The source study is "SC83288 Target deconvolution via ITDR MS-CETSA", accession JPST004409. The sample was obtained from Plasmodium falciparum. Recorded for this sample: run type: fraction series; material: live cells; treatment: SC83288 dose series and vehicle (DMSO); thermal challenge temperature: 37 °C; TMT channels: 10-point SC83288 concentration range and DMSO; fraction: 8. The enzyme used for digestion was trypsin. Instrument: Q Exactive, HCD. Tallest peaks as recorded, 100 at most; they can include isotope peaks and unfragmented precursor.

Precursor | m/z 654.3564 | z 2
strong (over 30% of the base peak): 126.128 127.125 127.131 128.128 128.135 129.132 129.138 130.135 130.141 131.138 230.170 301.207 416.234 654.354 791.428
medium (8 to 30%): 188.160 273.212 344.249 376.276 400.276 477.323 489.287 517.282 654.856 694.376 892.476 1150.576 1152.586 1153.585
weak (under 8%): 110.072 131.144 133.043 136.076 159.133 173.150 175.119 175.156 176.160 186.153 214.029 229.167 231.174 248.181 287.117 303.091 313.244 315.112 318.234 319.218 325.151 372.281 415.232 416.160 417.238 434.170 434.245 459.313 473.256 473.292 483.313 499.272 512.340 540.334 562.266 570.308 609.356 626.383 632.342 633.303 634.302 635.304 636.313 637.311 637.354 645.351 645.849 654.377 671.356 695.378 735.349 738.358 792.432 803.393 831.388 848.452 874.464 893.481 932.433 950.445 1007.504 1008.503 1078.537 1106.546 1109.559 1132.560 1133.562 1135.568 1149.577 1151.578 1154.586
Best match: [+229.1629]-AN[+0.9840]TPGC[+57.0215]TK[+229.1629]
Conf.: 99%
Modified residues: a TMT 6/10/11-plex tag on the N-terminus, deamidation on N2, carbamidomethylation on C6 and a TMT 6/10/11-plex tag on K8 | Precursor error: +2.0 ppm | Matched intensity: 84% | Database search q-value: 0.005 | Measured neutral mass: 1306.698 Da
Fragment assignments: tag ion at 230.17, b2 at 416.23, reporter ion at 130.14, reporter ion at 126.13, reporter ion at 127.13, reporter ion at 129.13, reporter ion at 128.13, reporter ion at 131.14, reporter ion at 127.13, reporter ion at 128.14, reporter ion at 129.14, reporter ion at 130.14, y5 at 791.43, prec++ at 654.35, b1 at 301.21, y1 at 376.28, a1 at 273.21, b3 at 517.28, a3 at 489.29, y6 at 892.48, y2 at 477.32, y4 at 694.38, prec++ 13C at 654.86, y3 at 637.35, y5 13C at 792.43, b2 13C at 417.24, y7 at 1007.50, int. PGC[+57.0215] at 315.11, b6 at 831.39, a6 at 803.39, tag ion 13C at 231.17, b3-H2O at 499.27, int. TPGC[+57.0215] at 416.16, b5 at 671.36, prec-H2O++ at 645.35, y6 13C at 893.48, Imm-C(cam) at 133.04, b7 at 932.43, y6-H2O at 874.46, reporter ion at 131.14, y4 13C at 695.38, prec-H2O++ 13C at 645.85, y7 13C at 1008.50, y2-H2O at 459.31